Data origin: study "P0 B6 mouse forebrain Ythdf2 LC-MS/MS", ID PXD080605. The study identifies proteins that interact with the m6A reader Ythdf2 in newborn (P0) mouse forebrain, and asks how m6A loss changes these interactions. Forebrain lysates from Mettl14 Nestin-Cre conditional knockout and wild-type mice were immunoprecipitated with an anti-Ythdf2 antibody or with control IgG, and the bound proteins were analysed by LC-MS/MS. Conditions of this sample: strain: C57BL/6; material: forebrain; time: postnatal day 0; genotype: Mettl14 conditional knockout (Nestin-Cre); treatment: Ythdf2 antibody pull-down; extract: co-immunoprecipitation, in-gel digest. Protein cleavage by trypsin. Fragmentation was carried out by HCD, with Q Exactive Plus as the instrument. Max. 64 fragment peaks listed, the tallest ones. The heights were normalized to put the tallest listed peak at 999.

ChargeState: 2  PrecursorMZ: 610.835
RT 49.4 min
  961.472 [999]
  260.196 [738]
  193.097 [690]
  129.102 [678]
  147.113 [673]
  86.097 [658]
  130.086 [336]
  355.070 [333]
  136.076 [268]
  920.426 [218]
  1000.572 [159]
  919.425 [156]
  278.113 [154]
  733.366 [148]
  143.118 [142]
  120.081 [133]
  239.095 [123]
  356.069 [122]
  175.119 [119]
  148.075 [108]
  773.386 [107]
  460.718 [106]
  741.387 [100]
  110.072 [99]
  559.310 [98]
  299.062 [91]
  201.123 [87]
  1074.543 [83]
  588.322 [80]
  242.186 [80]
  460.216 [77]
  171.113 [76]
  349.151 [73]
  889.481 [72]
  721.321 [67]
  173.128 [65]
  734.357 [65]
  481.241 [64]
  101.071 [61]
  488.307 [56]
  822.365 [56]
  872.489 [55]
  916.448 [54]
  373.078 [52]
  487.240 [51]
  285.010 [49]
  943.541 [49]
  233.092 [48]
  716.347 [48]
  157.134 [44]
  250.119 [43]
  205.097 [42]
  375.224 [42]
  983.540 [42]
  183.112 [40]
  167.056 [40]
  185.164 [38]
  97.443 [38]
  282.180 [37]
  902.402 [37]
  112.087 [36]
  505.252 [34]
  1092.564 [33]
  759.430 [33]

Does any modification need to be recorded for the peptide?
Yes, the peptide is modified: carbamidomethylation on the N-terminus.

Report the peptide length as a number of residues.
A total of 10 residues.

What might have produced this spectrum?
[+57.0215]-YGAIRDIDLK
ID confidence: 0.85

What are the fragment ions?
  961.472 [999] b8
  260.196 [738] y2
  193.097 [690] a1
  129.102 [678] y1-H2O
  147.113 [673] y1
  86.097 [658] imm(L/I)
  130.086 [336] y1-NH3
  355.070 [333] ?
  136.076 [268] imm(Y)
  920.426 [218] ?
  1000.572 [159] y9
  919.425 [156] ?
  278.113 [154] b2
  733.366 [148] b6
  143.118 [142] ?
  120.081 [133] ?
  239.095 [123] ?
  356.069 [122] ?
  175.119 [119] ?
  148.075 [108] ?
  773.386 [107] ?
  460.718 [106] ?
  741.387 [100] ?
  110.072 [99] ?
  559.310 [98] ?
  299.062 [91] ?
  201.123 [87] ?
  1074.543 [83] b9
  588.322 [80] ?
  242.186 [80] y2-H2O
  460.216 [77] ?
  171.113 [76] ?
  349.151 [73] b3
  889.481 [72] ?
  721.321 [67] ?
  173.128 [65] ?
  734.357 [65] ?
  481.241 [64] b8++
  101.071 [61] ?
  488.307 [56] y4
  822.365 [56] ?
  872.489 [55] ?
  916.448 [54] ?
  373.078 [52] ?
  487.240 [51] ?
  285.010 [49] ?
  943.541 [49] y8
  233.092 [48] ?
  716.347 [48] ?
  157.134 [44] ?
  250.119 [43] a2
  205.097 [42] ?
  375.224 [42] y3
  983.540 [42] y9-NH3
  183.112 [40] ?
  167.056 [40] ?
  185.164 [38] ?
  97.443 [38] ?
  282.180 [37] ?
  902.402 [37] ?
  112.087 [36] imm(R-NH3)
  505.252 [34] ?
  1092.564 [33] ?
  759.430 [33] y6

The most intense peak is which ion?
The identity of the m/z 961.472 peak is b8: the first 8 residues (YGAIRDID), charge 1+.

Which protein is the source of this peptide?
Serine/arginine-rich splicing factor 1 (Srsf1, Q6PDM2), residues 39 to 48.

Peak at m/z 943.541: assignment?
That peak, m/z 943.541, is y8: the last 8 residues (AIRDIDLK), charge 1+.

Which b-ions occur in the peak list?
b2, b3, b6, b8 and b9.